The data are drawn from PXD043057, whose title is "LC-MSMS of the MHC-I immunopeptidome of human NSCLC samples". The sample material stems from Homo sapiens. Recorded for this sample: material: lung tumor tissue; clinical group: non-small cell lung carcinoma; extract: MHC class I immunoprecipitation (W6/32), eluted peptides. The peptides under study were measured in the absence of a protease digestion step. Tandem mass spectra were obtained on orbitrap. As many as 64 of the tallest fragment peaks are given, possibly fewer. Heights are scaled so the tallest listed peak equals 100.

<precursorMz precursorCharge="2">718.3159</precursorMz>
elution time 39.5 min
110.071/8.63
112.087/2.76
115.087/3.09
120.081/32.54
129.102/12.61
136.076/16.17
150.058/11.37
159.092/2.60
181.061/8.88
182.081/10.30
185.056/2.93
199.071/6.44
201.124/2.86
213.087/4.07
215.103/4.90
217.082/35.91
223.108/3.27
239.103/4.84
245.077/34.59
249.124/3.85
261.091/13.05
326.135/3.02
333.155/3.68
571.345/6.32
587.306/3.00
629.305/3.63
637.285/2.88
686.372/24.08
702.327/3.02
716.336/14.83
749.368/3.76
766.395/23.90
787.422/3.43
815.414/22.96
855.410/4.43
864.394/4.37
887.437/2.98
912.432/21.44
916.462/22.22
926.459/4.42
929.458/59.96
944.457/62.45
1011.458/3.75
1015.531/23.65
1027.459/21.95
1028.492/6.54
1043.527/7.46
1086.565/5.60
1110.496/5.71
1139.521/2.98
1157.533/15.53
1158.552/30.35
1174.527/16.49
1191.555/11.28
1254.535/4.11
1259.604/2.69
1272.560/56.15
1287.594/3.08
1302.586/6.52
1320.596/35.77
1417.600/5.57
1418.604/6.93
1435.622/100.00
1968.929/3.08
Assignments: y1 at 182.081, y2 at 239.103, y3 at 326.135, y5 at 629.305, y6 at 716.336, y8 at 929.458, y10 at 1191.555, y11 at 1320.596, b2 at 245.077, b9 at 1110.496, y7-NH3 at 855.410, y8-NH3 at 912.432, y9-NH3 at 1027.459, y10-NH3 at 1174.527, y11-H2O at 1302.586, a2 at 217.082, precursor at 1435.622, R-NH3 immonium at 112.087, F immonium at 120.081, Y immonium at 136.076
Plausible peptides:
1. DEFDGRSFRSGY: 99%
Modifications: none | Formula: C62H86N18O22 | Monoisotopic mass: 1434.6164 Da | Matched intensity: 49% | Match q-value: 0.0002 | Species: Homo sapiens | Stretches of unproven order: F3-D4, G5-R6, F8-R9